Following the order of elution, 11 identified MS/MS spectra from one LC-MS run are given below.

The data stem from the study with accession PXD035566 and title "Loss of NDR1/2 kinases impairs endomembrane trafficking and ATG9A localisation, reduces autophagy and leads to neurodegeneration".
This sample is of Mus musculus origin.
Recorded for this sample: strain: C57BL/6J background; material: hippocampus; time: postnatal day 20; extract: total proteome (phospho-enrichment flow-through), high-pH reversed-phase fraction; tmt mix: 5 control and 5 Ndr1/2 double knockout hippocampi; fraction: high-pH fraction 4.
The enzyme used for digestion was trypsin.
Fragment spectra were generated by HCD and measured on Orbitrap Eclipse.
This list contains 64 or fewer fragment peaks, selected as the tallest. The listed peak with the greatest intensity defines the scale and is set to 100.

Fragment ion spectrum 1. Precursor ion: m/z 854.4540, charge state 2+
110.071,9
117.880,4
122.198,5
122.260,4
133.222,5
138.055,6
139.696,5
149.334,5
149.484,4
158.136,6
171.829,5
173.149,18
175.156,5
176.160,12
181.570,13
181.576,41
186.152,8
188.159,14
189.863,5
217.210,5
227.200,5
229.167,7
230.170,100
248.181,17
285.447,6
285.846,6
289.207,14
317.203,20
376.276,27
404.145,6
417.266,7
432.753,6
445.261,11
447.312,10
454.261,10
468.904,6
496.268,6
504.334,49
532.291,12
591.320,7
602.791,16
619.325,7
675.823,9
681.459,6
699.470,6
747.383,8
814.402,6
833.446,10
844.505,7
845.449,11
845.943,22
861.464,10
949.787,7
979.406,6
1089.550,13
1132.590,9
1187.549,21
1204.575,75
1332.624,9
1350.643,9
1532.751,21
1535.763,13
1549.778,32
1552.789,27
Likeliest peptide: [TMT6plex]-SQSSQRGEDGAK[TMT6plex] [99%]
PTMs: a TMT 6/10/11-plex tag on the N-terminus and a TMT 6/10/11-plex tag on K12
Neutral mass: 1706.893 Da
What each peak is: 230.170 [tag ion]; 289.207 [a1]; 317.203 [b1]; 376.276 [y1]; 417.266 [a2]; 445.261 [b2]; 447.312 [y2]; 504.334 [y3]; 532.291 [b3]; 602.791 [b9²⁺]; 619.325 [b4]; 747.383 [b5]; 845.449 [precursor-H2O²⁺]; 845.943 [precursor-NH3²⁺]; 1089.550 [b8]; 1187.549 [b9-NH3]; 1204.575 [b9]; 1332.624 [b11]

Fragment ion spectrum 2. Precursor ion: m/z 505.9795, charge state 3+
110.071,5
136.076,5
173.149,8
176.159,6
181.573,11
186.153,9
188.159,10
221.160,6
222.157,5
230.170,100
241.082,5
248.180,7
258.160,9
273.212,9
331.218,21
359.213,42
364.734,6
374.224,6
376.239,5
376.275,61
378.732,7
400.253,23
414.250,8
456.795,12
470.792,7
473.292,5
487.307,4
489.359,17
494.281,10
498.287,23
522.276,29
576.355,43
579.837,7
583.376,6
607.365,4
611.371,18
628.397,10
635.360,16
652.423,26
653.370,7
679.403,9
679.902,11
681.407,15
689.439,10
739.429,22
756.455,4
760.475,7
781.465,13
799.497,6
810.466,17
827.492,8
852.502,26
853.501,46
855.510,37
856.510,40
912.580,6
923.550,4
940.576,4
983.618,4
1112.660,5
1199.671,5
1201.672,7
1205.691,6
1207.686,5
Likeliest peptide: [TMT6plex]-ERLQAIAEK[TMT6plex] [99%]
PTMs: a TMT 6/10/11-plex tag on the N-terminus and a TMT 6/10/11-plex tag on K9
Neutral mass: 1514.917 Da
What each peak is: 230.170 [tag ion]; 258.160 [b2²⁺]; 331.218 [a1]; 359.213 [b1]; 376.275 [y1]; 378.732 [b4²⁺]; 414.250 [b5²⁺]; 470.792 [b6²⁺]; 487.307 [y2-H2O]; 498.287 [b2-NH3]; 576.355 [y3]; 611.371 [b3-NH3]; 628.397 [b3]; 689.439 [y4]; 739.429 [b4-NH3]; 756.455 [b4]; 760.475 [y5]; 799.497 [a5]; 810.466 [b5-NH3]; 827.492 [b5]; 912.580 [a6]; 923.550 [b6-NH3]; 940.576 [b6]

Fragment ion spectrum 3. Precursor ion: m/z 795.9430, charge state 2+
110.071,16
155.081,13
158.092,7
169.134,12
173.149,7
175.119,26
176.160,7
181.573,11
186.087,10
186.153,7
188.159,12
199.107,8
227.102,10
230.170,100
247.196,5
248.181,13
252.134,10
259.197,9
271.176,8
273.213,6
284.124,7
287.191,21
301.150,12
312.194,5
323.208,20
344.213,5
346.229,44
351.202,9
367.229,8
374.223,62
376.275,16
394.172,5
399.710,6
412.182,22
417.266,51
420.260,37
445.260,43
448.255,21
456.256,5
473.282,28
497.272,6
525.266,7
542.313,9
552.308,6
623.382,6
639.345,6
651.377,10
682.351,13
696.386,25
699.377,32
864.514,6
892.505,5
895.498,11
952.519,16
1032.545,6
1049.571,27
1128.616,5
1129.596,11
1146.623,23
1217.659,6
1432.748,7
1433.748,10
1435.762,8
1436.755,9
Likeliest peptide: [TMT6plex]-GSAPPGPVPEGQIR [99%]
PTMs: a TMT 6/10/11-plex tag on the N-terminus
Neutral mass: 1589.871 Da
What each peak is: 155.081 [internal PG]; 158.092 [y1-NH3]; 175.119 [y1]; 186.087 [internal GQ]; 199.107 [internal PE-CO]; 227.102 [internal PE]; 230.170 [tag ion]; 252.134 [internal PPG]; 259.197 [a1]; 271.176 [y2-NH3]; 284.124 [internal PEG]; 287.191 [b1]; 346.229 [a2]; 351.202 [internal PGPV]; 374.223 [b2]; 412.182 [internal PEGQ]; 417.266 [a3]; 445.260 [b3]; 448.255 [y8²⁺]; 456.256 [y4-NH3]; 473.282 [y4]; 525.266 [internal PEGQI]; 542.313 [b4]; 682.351 [y6-NH3]; 696.386 [b6]; 699.377 [y6]; 864.514 [a8]; 892.505 [b8]; 895.498 [y8]; 952.519 [y9]; 1032.545 [y10-NH3]; 1049.571 [y10]; 1128.616 [y11-H2O]; 1129.596 [y11-NH3]; 1146.623 [y11]; 1217.659 [y12]

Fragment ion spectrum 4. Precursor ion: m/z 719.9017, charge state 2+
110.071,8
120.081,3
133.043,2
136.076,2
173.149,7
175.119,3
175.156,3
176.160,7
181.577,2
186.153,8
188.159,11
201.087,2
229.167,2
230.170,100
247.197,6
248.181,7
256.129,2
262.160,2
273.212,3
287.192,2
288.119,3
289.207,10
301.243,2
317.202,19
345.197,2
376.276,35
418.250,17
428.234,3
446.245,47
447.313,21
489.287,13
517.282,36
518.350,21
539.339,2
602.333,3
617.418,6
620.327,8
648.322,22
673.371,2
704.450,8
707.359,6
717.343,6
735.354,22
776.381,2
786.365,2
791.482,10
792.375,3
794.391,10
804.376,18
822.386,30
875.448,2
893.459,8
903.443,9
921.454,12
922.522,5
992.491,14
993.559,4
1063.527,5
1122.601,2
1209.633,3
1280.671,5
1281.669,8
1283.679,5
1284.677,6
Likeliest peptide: [TMT6plex]-SEAMSSVAAK[TMT6plex] [99%]
PTMs: a TMT 6/10/11-plex tag on the N-terminus and a TMT 6/10/11-plex tag on K10
Neutral mass: 1437.789 Da
What each peak is: 201.087 [internal EA]; 230.170 [tag ion]; 289.207 [a1]; 317.202 [b1]; 376.276 [y1]; 418.250 [a2]; 428.234 [b2-H2O]; 446.245 [b2]; 447.313 [y2]; 489.287 [a3]; 517.282 [b3]; 518.350 [y3]; 617.418 [y4]; 620.327 [a4]; 648.322 [b4]; 704.450 [y5]; 707.359 [a5]; 717.343 [b5-H2O]; 735.354 [b5]; 791.482 [y6]; 794.391 [a6]; 804.376 [b6-H2O]; 822.386 [b6]; 893.459 [a7]; 903.443 [b7-H2O]; 921.454 [b7]; 922.522 [y7]; 992.491 [b8]; 993.559 [y8]; 1063.527 [b9]; 1122.601 [y9]

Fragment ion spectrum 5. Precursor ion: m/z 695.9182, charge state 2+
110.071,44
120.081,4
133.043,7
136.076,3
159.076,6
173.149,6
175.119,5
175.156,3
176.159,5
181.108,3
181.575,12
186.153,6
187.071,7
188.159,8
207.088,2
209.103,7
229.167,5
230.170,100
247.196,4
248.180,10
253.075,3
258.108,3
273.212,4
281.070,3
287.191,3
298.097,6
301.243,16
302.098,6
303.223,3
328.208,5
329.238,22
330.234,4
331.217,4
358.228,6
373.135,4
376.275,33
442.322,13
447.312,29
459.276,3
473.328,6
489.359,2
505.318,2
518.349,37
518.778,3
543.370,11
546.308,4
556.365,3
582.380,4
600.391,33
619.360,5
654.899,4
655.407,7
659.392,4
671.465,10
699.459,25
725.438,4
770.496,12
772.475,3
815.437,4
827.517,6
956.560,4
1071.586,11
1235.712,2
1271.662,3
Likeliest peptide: [TMT6plex]-QTSLLNEK[TMT6plex] [90%]
PTMs: a TMT 6/10/11-plex tag on the N-terminus and a TMT 6/10/11-plex tag on K8
Neutral mass: 1389.822 Da
What each peak is: 230.170 [tag ion]; 330.234 [a1]; 358.228 [b1]; 376.275 [y1]; 459.276 [b2]; 505.318 [y2]; 546.308 [b3]; 619.360 [y3]; 659.392 [b4]; 772.475 [b5]; 827.517 [y5-H2O]
Further peaks fit a co-eluting peptide: [TMT6plex]-VLTGVAGEDAEC[Carbamidomethyl]HAAK[TMT6plex], charge 3, m/z 696.04; its peaks: 442.322 [b2]; 447.312 [y2]; 518.349 [y3]; 543.370 [b3]; 600.391 [b4]; 655.407 [y4]; 699.459 [b5]; 770.496 [b6]; 815.437 [y5]; 956.560 [b8]; 1071.586 [b9]; 1271.662 [b11]

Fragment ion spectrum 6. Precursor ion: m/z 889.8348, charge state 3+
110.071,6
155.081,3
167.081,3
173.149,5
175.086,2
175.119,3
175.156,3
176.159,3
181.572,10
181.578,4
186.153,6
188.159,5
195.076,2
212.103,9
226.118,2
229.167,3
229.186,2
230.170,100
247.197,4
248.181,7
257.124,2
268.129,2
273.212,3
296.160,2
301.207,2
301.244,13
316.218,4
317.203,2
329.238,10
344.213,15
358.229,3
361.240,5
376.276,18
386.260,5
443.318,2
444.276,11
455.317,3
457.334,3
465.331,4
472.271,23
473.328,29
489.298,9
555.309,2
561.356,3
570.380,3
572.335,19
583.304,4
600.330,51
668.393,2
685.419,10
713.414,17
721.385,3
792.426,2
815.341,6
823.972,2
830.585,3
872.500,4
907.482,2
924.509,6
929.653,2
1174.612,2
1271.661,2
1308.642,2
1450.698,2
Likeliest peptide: [TMT6plex]-NQQIPNPPTSTSEDVK[TMT6plex]PK[TMT6plex] [99%]
PTMs: a TMT 6/10/11-plex tag on the N-terminus, a TMT 6/10/11-plex tag on K16 and a TMT 6/10/11-plex tag on K18
Neutral mass: 2666.483 Da
What each peak is: 212.103 [internal PN]; 230.170 [tag ion]; 257.124 [internal QQ]; 296.160 [internal PPT]; 316.218 [a1]; 344.213 [b1]; 376.276 [y1]; 444.276 [a2]; 455.317 [y2-H2O]; 457.334 [internal VK[TMT6plex]]; 465.331 [y4²⁺]; 472.271 [b2]; 473.328 [y2]; 572.335 [a3]; 583.304 [b3-NH3]; 600.330 [b3]; 685.419 [a4]; 713.414 [b4]; 823.972 [y11²⁺]; 830.585 [y3]; 872.500 [y12²⁺]; 907.482 [b6-NH3]; 924.509 [b6]; 929.653 [y4]

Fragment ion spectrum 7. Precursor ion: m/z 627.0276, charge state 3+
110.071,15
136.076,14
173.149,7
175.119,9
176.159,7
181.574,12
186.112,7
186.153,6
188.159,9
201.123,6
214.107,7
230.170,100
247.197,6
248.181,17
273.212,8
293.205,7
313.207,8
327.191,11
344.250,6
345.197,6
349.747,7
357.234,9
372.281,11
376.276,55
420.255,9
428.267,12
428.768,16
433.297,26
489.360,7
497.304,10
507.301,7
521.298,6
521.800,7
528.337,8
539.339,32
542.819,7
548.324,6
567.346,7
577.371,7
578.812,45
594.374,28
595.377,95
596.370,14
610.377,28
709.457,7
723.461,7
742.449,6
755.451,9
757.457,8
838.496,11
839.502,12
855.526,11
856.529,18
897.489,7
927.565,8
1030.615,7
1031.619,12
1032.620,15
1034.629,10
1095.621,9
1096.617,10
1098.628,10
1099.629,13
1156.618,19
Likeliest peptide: [TMT6plex]-RQVLEGEDIAYK[TMT6plex] [99%]
PTMs: a TMT 6/10/11-plex tag on the N-terminus and a TMT 6/10/11-plex tag on K12
Neutral mass: 1878.061 Da
What each peak is: 136.076 [Y immonium]; 230.170 [tag ion]; 376.276 [y1]; 428.267 [b5²⁺]; 497.304 [b2-NH3]; 521.298 [b7²⁺]; 521.800 [b7²⁺ M+1]; 539.339 [y2]; 578.812 [b8²⁺]; 596.370 [b3-NH3]; 610.377 [y3]; 709.457 [b4-NH3]; 723.461 [y4]; 855.526 [b5]; 1156.618 [b8]

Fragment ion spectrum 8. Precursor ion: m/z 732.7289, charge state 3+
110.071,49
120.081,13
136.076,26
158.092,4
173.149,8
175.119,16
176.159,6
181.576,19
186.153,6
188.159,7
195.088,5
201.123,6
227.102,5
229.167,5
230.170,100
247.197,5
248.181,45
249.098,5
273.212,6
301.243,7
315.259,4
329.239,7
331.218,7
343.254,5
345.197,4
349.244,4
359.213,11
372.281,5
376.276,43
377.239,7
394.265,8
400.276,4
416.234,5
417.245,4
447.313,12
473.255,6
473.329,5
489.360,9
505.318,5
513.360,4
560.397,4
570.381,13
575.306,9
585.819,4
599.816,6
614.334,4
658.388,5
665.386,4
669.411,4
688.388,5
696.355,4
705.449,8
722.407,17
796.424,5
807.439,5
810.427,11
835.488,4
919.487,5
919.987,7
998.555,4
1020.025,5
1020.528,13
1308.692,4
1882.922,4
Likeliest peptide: [TMT6plex]-EGPTGRLEEYLGSMAK[TMT6plex] [99%]
PTMs: a TMT 6/10/11-plex tag on the N-terminus and a TMT 6/10/11-plex tag on K16
Neutral mass: 2195.165 Da
What each peak is: 136.076 [Y immonium]; 230.170 [tag ion]; 331.218 [a1]; 359.213 [b1]; 376.276 [y1]; 416.234 [b2]; 447.313 [y2]; 599.816 [b9²⁺]; 614.334 [b4]; 665.386 [y4]; 722.407 [y5]; 810.427 [b6-NH3]; 835.488 [y6]; 919.487 [y15²⁺]; 919.987 [y15²⁺ M+1]; 998.555 [y7]

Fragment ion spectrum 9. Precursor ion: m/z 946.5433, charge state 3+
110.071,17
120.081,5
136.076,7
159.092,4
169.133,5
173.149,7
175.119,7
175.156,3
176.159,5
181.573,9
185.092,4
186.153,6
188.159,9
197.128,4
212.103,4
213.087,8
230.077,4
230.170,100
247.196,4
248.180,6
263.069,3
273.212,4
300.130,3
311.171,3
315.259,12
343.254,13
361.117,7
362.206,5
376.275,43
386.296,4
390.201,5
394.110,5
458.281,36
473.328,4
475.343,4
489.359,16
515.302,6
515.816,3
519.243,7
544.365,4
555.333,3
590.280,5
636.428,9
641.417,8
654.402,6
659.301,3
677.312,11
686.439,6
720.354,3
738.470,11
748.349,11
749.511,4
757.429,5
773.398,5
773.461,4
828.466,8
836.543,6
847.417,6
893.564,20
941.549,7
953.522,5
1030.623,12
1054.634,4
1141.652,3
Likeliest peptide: [TMT6plex]-IDPVNGQITTIAVLDRESPNVK[TMT6plex] [90%]
PTMs: a TMT 6/10/11-plex tag on the N-terminus and a TMT 6/10/11-plex tag on K22
Neutral mass: 2836.608 Da
What each peak is: 230.170 [tag ion]; 300.130 [internal NGQ]; 311.171 [internal PVN]; 315.259 [a1]; 343.254 [b1]; 376.275 [y1]; 458.281 [b2]; 475.343 [y2]; 555.333 [b3]; 654.402 [b4]; 686.439 [y4]; 953.522 [b7]

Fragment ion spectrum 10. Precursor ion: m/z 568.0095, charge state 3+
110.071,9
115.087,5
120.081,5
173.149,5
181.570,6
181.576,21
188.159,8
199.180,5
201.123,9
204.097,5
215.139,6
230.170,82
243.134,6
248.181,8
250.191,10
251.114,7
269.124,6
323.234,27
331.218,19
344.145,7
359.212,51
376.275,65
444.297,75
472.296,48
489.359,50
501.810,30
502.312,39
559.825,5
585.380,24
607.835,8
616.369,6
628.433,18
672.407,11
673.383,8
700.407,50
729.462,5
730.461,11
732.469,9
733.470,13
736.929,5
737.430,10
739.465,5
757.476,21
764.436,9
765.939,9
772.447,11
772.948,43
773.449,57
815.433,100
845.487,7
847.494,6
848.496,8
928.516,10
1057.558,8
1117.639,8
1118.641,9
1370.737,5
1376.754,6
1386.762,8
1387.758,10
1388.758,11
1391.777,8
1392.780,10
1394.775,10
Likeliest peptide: [TMT6plex]-ELIDDIERLK[TMT6plex] [99%]
PTMs: a TMT 6/10/11-plex tag on the N-terminus and a TMT 6/10/11-plex tag on K10
Neutral mass: 1701.007 Da
What each peak is: 215.139 [internal IE-CO]; 230.170 [tag ion]; 243.134 [internal IE]; 323.234 [y3²⁺]; 331.218 [a1]; 344.145 [internal IDD]; 359.212 [b1]; 376.275 [y1]; 444.297 [y5²⁺]; 472.296 [b2]; 489.359 [y2]; 501.810 [y6²⁺]; 585.380 [b3]; 628.433 [y3-NH3]; 672.407 [y9²⁺]; 700.407 [b4]; 757.476 [y4-NH3]; 815.433 [b5]; 928.516 [b6]; 1057.558 [b7]; 1117.639 [y7]; 1118.641 [y7 M+1]

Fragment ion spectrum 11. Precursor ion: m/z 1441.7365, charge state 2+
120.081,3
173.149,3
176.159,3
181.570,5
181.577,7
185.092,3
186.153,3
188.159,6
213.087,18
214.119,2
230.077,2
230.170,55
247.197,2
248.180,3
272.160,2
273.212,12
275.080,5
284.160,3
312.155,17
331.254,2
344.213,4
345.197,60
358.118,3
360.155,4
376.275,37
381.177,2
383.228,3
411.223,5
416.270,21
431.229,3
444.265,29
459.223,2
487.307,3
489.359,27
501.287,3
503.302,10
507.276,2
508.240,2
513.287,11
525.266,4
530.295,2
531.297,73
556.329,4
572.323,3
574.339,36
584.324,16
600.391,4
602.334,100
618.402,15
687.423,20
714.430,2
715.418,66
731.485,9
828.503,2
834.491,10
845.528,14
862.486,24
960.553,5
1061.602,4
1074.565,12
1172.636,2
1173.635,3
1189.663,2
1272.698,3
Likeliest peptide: [TMT6plex]-DVSALFPDVVNC[Carbamidomethyl]M[Oxidation]QTDNLELK[TMT6plex] [99%]
PTMs: a TMT 6/10/11-plex tag on the N-terminus, carbamidomethylation on C12, oxidation on M13 and a TMT 6/10/11-plex tag on K21
Neutral mass: 2881.458 Da
What each peak is: 120.081 [F immonium]; 185.092 [internal PD-CO]; 213.087 [internal PD]; 214.119 [internal VN]; 230.077 [internal DN]; 230.170 [tag ion]; 272.160 [internal SAL]; 275.080 [internal NC[Carbamidomethyl]]; 312.155 [internal PDV]; 345.197 [b1]; 360.155 [internal FPD]; 376.275 [y1]; 411.223 [internal PDVV]; 416.270 [a2]; 444.265 [b2]; 459.223 [internal FPDV]; 489.359 [y2]; 503.302 [a3]; 513.287 [b3-H2O]; 525.266 [internal PDVVN]; 531.297 [b3]; 574.339 [a4]; 584.324 [b4-H2O]; 600.391 [y3-H2O]; 602.334 [b4]; 618.402 [y3]; 687.423 [a5]; 715.418 [b5]; 731.485 [y4]; 828.503 [y5-NH3]; 834.491 [a6]; 845.528 [y5]; 862.486 [b6]; 960.553 [y6]; 1061.602 [y7]; 1074.565 [b8]; 1172.636 [y8-NH3]; 1173.635 [b9]; 1189.663 [y8]; 1272.698 [b10]